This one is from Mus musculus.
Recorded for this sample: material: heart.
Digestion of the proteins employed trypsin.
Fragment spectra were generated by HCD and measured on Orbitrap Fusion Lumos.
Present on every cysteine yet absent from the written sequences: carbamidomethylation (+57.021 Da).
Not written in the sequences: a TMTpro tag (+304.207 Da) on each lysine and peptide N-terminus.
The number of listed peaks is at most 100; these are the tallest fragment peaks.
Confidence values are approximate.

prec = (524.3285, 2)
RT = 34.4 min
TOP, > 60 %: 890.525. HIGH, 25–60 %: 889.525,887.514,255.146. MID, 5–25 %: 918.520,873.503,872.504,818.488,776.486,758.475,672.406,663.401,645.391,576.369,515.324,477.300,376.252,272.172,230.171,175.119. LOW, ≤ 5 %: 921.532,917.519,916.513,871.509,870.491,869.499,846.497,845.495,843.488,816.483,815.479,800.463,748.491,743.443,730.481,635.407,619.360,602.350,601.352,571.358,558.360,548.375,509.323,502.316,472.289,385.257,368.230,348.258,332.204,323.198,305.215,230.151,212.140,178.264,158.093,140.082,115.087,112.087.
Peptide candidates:
- ATVSLPR [60%]
- ISASLPR [10%]
- none of these [30%]
Observed mass: 1046.642 Da
Fragment assignments, assuming the first:
112.087,immonium R-NH3
158.093,y1-NH3
175.119,y1
255.146,y2-NH3
272.172,y2
305.215,intact tag
348.258,a1
368.230,y3-NH3
376.252,b1
385.257,y3
472.289,y4
477.300,b2
515.324,precursor-H2O++
548.375,a3
558.360,b3-H2O
571.358,y5
576.369,b3
635.407,a4
645.391,b4-H2O
663.401,b4
672.406,y6
748.491,a5
758.475,b5-H2O
776.486,b5